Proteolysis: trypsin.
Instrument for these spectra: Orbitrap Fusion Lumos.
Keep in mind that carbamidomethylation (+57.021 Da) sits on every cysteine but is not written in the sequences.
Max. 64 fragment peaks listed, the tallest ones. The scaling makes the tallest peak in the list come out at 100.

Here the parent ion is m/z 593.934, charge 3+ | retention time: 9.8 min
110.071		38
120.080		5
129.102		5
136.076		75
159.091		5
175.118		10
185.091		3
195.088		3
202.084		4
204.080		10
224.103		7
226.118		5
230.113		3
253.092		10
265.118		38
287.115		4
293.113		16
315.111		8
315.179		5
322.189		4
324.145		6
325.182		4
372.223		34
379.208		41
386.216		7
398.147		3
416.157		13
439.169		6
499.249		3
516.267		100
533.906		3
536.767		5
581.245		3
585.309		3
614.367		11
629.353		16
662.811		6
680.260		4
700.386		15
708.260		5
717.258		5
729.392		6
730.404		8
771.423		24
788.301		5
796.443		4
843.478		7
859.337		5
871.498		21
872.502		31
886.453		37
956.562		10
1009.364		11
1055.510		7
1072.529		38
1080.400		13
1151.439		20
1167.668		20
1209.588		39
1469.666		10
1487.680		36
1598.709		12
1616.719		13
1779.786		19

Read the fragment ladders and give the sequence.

In neutral form, the 3+ precursor at m/z 593.934 has a mass of 1778.780 Da.

y ladder, read from the C-terminal end, beginning with water plus a proton (19.018):
y1 175.118: +156.100 = R
y2 322.189: +147.071 = F
y3 379.208: +57.019 = G
y4 516.267: +137.059 = H
y5 629.353: +113.086 = L/I
y6 700.386: +71.033 = A
y7 771.423: +71.037 = A
y8 886.453: +115.030 = D
y9 1072.529: +186.076 = W
y10 1209.588: +137.059 = H
y12 1487.680: +278.092 = possibly D + Y, or F + M, or M + M(+15.99) (order not shown)
y13 1616.719: +129.039 = E
Subtract the last y ion from the whole peptide (MH+): 163.07 = Y

Reading from the N-terminal end, the b series starts at a proton (1.007):
b2 293.113: +292.106 = possibly E + Y (order not shown)
b? 708.260: +415.147 = a stretch that the mass alone does not identify
b? 1009.364: +301.104 = possibly D + W (order not shown)
b? 1080.400: +71.036 = A
b? 1151.439: +71.039 = A

Combined: YE{278.092}HWDAALHGFR. These steps give only the mass of each gap. L is written for L/I.

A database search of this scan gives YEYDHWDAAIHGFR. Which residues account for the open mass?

278.092 Da is YD, whose residues add up to 278.090.
Whole peptide: calculated 1778.780 Da, measured 1778.780.

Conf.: secure, 99%
Annotated peaks: 110.07: imm(H), 120.08: imm(F), 136.08: imm(Y), 159.09: imm(W), 175.12: y(1), 195.09: int. HG, 253.09: int. DH, 265.12: a(2), 293.11: b(2), 315.18: y(5)(2+), 322.19: y(2), 324.15: int. HW, 379.21: y(3), 386.22: y(7)(2+), 416.16: int. YDH, 439.17: int. DHW, 516.27: y(4), 536.77: y(9)(2+), 629.35: y(5), 662.81: y(11)(2+), 700.39: y(6), 708.26: b(5), 771.42: y(7), 886.45: y(8), 1009.36: b(7), 1055.51: y(9)-NH3, 1072.53: y(9), 1080.40: b(8), 1151.44: b(9), 1209.59: y(10), 1469.67: y(12)-H2O, 1487.68: y(12), 1598.71: y(13)-H2O, 1616.72: y(13), 1779.79: precursor